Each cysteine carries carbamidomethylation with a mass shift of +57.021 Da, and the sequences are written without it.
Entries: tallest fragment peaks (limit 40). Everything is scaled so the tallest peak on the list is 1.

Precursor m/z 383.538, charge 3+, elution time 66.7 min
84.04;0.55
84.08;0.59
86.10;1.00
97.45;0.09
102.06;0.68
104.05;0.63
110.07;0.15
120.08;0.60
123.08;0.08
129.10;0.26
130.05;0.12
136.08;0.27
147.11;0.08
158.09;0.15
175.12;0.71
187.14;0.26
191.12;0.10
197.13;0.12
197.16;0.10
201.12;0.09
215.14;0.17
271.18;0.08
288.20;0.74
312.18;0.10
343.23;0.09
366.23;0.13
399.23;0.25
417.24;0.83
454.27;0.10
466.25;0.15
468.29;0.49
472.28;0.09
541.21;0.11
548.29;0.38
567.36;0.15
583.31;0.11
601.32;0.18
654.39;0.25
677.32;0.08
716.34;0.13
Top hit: KTLEEMELR - 99%
Formula: C48H85N13O17S | Explained intensity: 69%
Fragment matches: {"immonium E-H2O": 84.04, "immonium K-NH3": 84.08, "immonium L/I": 86.10, "immonium E": 102.06, "immonium M": 104.05, "y1-NH3": 158.09, "y1": 175.12, "int(TL-CO)": 187.14, "int(TL-H2O)": 197.13, "int(TL)": 215.14, "y2-NH3": 271.18, "y2": 288.20, "b3": 343.23, "y3-H2O": 399.23, "y3": 417.24, "b4-H2O": 454.27, "b4": 472.28, "y4": 548.29, "b5-H2O": 583.31, "b5": 601.32, "y5": 677.32}

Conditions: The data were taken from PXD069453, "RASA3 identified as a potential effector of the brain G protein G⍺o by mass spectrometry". The sample under study is from Mus musculus. Sample details: material: whole brain lysate immunoprecipitate; treatment: control IgG IP; extract: gel plug in-gel tryptic digest. Proteolytic enzyme: trypsin. Measured on Q Exactive Plus (HCD).